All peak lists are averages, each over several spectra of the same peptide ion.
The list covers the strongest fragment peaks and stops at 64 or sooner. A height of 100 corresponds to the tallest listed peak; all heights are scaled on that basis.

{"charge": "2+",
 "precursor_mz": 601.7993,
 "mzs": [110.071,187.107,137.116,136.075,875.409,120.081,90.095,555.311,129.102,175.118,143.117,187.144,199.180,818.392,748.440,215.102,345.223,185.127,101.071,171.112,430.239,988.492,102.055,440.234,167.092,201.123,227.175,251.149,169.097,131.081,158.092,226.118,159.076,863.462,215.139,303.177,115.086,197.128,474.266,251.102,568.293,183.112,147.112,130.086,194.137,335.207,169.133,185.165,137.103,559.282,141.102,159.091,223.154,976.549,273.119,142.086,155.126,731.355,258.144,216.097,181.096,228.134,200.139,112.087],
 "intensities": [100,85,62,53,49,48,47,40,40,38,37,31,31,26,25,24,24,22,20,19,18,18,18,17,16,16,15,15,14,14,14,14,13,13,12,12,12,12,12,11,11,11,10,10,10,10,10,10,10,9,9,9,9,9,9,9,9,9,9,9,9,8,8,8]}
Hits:
1. DVLGSYQHGAR	confident
Molecular formula: C51H79N17O17 | Residues the ladder does not order: D1-V2, G9-A10
Fragment matches: 101.071 [immonium Q]; 110.071 [immonium H]; 112.087 [immonium R-NH3]; 136.075 [immonium Y]; 158.092 [y1-NH3]; 175.118 [y1]; 187.107 [a2]; 215.102 [b2]; 258.144 [internal LGS]; 303.177 [y3]; 440.234 [y4]; 568.293 [y5]; 731.355 [y6]; 818.392 [y7]; 875.409 [y8]; 988.492 [y9]

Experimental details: This one is from Escherichia coli. Fragmentation technique: HCD.